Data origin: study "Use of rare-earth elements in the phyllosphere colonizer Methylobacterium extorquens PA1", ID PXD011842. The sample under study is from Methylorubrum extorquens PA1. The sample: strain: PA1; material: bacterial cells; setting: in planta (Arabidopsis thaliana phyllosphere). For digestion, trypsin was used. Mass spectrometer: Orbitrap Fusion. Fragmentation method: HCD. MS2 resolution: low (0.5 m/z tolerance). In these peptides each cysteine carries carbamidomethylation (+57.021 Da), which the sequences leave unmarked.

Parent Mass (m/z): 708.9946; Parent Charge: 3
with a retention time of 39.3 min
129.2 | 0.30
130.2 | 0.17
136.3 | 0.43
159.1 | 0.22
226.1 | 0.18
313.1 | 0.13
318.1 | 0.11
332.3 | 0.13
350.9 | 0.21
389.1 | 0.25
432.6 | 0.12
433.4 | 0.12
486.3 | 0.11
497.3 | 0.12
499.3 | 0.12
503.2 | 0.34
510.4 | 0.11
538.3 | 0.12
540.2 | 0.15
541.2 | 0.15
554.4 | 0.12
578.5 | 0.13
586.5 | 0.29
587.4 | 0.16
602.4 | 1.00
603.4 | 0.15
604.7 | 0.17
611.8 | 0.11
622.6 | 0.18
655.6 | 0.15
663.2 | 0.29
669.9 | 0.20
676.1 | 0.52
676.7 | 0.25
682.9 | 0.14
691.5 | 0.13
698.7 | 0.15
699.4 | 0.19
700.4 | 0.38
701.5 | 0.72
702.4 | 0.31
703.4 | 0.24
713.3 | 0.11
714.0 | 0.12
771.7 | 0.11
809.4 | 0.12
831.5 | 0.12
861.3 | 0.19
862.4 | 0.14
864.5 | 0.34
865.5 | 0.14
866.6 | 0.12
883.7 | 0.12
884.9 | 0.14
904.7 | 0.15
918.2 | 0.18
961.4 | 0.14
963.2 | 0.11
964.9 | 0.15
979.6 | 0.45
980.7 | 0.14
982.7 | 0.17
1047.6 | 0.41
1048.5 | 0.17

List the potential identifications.
VSNKDGDDSEVDYVVNAGNK - 0.99

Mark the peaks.
129.2: y1-H2O, 136.3: imm. Y, 159.1: a2, 318.1: y3, 486.3: y5-NH3, 503.2: y5, 540.2: y10^2+, 602.4: y6, 603.4: y6 iso1, 604.7: y11^2+, 676.1: y19^3+, 699.4: b7-NH3, 701.5: y7, 702.4: y7 iso1, 831.5: b8, 864.5: y8, 865.5: y8 iso1, 979.6: y9, 980.7: y9 iso1, 1047.6: b10, 1048.5: b10 iso1

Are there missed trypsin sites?
Cleavage was missed after K4, for a total of 1.